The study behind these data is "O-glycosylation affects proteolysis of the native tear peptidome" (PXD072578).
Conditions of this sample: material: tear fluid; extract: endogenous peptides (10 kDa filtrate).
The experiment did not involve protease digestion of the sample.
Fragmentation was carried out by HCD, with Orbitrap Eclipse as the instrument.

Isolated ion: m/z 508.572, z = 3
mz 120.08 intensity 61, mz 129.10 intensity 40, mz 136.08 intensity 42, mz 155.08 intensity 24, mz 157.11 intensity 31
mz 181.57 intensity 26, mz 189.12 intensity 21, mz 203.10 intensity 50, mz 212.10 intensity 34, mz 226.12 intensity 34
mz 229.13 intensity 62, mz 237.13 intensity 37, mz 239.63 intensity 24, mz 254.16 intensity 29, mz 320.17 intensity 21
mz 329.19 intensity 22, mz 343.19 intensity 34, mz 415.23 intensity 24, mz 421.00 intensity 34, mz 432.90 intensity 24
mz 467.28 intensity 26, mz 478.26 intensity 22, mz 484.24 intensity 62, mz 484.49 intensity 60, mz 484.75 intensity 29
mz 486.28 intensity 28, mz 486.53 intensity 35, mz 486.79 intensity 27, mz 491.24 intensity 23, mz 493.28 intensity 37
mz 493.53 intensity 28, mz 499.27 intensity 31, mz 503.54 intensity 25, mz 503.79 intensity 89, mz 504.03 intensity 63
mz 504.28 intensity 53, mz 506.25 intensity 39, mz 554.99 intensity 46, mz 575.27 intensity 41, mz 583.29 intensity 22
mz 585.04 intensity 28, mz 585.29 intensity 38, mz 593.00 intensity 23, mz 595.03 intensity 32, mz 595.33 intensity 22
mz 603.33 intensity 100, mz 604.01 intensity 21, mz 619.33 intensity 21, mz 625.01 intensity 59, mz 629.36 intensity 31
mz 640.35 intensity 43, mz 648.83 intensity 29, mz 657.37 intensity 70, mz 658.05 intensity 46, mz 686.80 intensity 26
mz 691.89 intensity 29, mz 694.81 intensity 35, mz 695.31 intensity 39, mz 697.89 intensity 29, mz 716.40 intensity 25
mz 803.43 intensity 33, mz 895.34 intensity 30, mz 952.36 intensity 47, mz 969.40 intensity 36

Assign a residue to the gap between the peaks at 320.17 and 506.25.
The spacing comes out at 186.08. That corresponds to tryptophan (W), residue mass 186.08.

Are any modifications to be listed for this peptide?
Affirmative: carbamidomethylation on C4.

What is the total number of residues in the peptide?
The peptide has 13 residues.

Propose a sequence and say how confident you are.
RYWC[Carbamidomethyl]NDGKTPGAV (confidence 99%)

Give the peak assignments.
mz,ion
136.08,Y immonium
189.12,y2
320.17,b2
343.19,y4
506.25,b3
629.36,y7
694.81,b12-18^2+
695.31,b12-17^2+
895.34,b6
952.36,b7